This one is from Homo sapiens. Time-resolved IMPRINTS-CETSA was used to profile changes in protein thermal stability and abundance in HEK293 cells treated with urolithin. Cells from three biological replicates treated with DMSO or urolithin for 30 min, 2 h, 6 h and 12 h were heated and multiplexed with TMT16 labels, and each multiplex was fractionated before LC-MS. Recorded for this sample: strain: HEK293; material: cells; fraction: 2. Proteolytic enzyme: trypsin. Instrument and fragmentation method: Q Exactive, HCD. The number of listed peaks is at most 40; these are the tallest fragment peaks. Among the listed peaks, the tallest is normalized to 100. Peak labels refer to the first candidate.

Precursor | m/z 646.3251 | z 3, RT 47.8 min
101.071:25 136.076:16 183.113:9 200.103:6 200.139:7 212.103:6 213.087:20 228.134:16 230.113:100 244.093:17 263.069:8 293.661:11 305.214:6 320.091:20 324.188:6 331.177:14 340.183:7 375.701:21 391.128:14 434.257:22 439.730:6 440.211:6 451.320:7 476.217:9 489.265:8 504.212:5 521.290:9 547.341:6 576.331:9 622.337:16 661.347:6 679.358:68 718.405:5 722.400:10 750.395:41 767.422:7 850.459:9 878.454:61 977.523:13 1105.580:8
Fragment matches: y2 +PN 230.113 | b1 +[TMTpro]-E 434.257 | b2 +S 521.290 | b3 +T 622.337 | b4 +G 679.358 | b5 +A 750.395 | b6 +Q 878.454 | b7 +V 977.523 | b8 +Q 1105.580 | y2-H2O 212.103 | y2-NH3 213.087 | b4-H2O 661.347 | a5 722.400 | a6 850.459 | int AQ 200.103 | int QV-CO 200.139 | int QV 228.134 | int AGD 244.093 | int DM[Oxidation] 263.069 | int GDM[Oxidation] 320.091 | int AGDM[Oxidation] 391.128 | immonium Q 101.071 | whole tag 305.214
Sequence: [TMTpro]-ESTGAQVQVAGDM[Oxidation]LPN
P(correct): 99%
Molecular formula: C74[13C]7H134N20[15N]2O30S; Calculated monoisotopic mass: 1935.9532 Da; Error: +0.1 ppm; Bonds covered: 9 of 15; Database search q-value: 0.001; Precursor neutral mass: 1935.953 Da; Termini: one end was not made by the enzyme; Residues whose order the peaks leave open: V9-L14, P15-N16